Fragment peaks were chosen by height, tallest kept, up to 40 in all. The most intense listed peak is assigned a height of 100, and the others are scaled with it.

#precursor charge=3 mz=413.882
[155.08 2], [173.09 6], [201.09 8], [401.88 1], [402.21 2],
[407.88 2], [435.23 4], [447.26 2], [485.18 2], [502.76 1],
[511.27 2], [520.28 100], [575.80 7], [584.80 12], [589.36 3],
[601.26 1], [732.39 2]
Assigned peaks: 447.26 y4 | 732.39 y7 | 435.23 y8^2 | 520.28 y10^2 | 584.80 y11^2 | 201.09 b2 | 511.27 y10-H2O^2 | 575.80 y11-H2O^2 | 173.09 a2 | 407.88 precursor-H2O^3
Best candidate: AEGLHGDITQAK
Est. probability: 0.90
Modified residues: none
Calculated monoisotopic mass: 1238.6255 Da
Explained intensity: 92%
Bonds covered: 5 of 11
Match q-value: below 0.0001
Taxon: Staphylococcus aureus
Measured neutral mass: 1238.624 Da
Residues the ladder does not order: G3-L4, G6-I8, T9-K12

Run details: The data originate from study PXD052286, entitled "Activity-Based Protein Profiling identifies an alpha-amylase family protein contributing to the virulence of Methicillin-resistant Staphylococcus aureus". The sample material stems from Staphylococcus aureus. Sample conditions: strain: USA300 JE2; material: cells; medium: tryptic soy agar with 100 mM MgCl2; time: 24 h growth; extract: streptavidin enrichment of probe-labelled proteins. The digest was prepared with trypsin. The fragmentation method was CID, and the measurements were made on LTQ Orbitrap.